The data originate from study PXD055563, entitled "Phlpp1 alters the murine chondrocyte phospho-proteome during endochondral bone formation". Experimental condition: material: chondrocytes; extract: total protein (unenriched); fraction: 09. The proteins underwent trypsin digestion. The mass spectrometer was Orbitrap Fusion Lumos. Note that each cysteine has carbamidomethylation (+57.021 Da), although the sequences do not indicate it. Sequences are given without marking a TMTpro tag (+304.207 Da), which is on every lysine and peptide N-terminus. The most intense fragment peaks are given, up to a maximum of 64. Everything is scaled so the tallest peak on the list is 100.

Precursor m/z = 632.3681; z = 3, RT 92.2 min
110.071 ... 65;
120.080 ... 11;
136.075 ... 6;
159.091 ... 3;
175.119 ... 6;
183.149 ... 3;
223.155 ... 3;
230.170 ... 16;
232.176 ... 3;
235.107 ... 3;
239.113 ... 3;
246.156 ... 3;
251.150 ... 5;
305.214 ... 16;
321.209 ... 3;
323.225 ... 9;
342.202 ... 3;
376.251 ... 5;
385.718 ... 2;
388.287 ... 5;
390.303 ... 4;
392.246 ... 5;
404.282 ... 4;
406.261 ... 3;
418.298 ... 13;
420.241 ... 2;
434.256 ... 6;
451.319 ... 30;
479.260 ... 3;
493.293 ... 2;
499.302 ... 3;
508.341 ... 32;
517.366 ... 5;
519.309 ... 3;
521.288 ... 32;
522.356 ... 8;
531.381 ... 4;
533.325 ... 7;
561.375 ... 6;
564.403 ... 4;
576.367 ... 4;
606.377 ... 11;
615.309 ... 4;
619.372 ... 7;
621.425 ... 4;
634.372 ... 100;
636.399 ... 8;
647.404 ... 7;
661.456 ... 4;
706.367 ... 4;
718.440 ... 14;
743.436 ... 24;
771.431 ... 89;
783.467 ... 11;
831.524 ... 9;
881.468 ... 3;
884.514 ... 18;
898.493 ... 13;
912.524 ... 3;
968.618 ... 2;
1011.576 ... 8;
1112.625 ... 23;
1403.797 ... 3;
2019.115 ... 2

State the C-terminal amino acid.
Lysine, i.e. K.

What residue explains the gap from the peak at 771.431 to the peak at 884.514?
Subtraction gives 113.083, which matches the residue mass of leucine or isoleucine (L/I) (113.084).

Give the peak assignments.
* 634.372 = b3
* 771.431 = b4
* 110.071 = H immonium
* 521.288 = b2
* 508.341 = y2
* 451.319 = y1
* 743.436 = a4
* 1112.625 = b7
* 884.514 = b5
* 305.214 = whole tag
* 898.493 = y5
* 783.467 = y4
* 120.080 = F immonium
* 606.377 = a3
* 636.399 = y3
* 1011.576 = y6
* 619.372 = y3-17
* 251.150 = int. LH
* 392.246 = b1
* 342.202 = int. LLD
* 223.155 = int. LH-28
* 881.468 = y5-17
* 479.260 = int. HLLD
* 499.302 = b6^2+
* 493.293 = a2

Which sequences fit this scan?
SELHLLDFQGK (99%)
Further peaks fit a co-eluting peptide: ASLAALPPLHVAK, charge 3, m/z 632.74; its peaks: y2 522.356, b3 576.367, y3 621.425, b4 647.404, b5 718.440, b6 831.524, y6 968.618